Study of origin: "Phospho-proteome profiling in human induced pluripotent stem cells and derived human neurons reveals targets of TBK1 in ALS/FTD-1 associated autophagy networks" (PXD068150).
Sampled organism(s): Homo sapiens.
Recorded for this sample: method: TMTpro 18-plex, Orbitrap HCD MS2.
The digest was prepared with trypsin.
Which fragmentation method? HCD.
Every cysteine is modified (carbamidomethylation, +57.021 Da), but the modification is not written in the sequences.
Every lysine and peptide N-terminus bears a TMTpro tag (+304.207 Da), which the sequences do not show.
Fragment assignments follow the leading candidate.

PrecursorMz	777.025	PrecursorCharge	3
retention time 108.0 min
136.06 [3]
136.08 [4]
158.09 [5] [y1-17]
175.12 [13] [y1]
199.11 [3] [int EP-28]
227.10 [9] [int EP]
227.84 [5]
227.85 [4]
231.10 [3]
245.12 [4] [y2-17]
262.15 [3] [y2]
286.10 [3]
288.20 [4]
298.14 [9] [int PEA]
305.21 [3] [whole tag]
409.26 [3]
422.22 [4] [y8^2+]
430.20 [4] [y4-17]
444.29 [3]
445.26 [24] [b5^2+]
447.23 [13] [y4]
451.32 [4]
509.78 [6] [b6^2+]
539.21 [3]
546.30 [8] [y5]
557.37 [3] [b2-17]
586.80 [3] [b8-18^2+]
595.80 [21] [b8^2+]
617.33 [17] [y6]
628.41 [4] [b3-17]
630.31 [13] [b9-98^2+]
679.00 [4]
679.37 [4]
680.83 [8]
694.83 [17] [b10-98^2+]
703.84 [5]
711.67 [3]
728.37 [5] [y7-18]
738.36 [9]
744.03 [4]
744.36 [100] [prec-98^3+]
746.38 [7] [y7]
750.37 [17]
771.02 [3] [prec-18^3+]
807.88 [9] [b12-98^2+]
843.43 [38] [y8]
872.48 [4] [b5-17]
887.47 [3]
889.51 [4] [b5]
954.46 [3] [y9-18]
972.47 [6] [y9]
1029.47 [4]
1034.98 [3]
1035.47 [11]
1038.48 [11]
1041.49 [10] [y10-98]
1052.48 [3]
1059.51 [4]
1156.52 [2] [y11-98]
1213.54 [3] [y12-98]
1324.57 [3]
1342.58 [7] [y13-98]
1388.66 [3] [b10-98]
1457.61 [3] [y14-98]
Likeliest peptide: RLAEDEGDS[Phospho]EPEAVGQSR
Match confidence: 99%
PTMs: phosphorylation on S9
Formula: C85[13C]7H151N26[15N]2O40P
Calculated mass: 2328.0556 Da
Source protein: Tyrosine-protein kinase BAZ1B (BAZ1B, Q9UIG0)
Residues the ladder does not order: R1-D5, G7-D8, G15-Q16